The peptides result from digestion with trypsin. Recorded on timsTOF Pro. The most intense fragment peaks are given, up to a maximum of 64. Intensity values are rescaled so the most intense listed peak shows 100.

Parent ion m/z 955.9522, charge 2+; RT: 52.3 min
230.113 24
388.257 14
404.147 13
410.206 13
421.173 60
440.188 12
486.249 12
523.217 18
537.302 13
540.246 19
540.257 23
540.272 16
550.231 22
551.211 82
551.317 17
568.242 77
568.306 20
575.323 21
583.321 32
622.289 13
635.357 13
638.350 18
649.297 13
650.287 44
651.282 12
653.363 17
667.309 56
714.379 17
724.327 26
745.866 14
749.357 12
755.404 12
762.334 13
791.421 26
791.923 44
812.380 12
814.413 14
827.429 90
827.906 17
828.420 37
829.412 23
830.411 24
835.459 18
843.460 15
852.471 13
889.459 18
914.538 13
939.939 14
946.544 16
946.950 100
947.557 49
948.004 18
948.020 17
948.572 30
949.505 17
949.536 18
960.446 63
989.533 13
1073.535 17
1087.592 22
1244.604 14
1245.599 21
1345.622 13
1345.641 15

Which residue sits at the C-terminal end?
That is lysine (K).

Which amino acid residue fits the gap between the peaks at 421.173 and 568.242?
The step is 147.069; phenylalanine (F) has residue mass 147.068 and matches it.

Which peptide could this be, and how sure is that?
QEYFVGNIMDYYIQK (confidence 99%)

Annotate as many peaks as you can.
a2 = 230.113, y3 = 388.257, b3-NH3 = 404.147, YFV internal = 410.206, b3 = 421.173, a4 = 540.246, b4-H2O = 550.231, b4-NH3 = 551.211, y4 = 551.317, b4 = 568.242, b5-H2O = 649.297, b5-NH3 = 650.287, b5 = 667.309, y5 = 714.379, b6 = 724.327, y12(2+) = 745.866, y6-NH3 = 812.380, y6 = 829.412, y6 M+1 = 830.411, prec-H2O(2+) = 946.950, y7 = 960.446, y8 = 1073.535, y10 = 1244.604, y10 M+1 = 1245.599

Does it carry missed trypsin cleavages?
No.

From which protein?
Tetratricopeptide repeat protein (FSA04_08965, A0A5C6LAE7), residues 248 to 262; it is shared, with other genes numbering 2.

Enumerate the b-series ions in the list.
b3, b4, b5 and b6.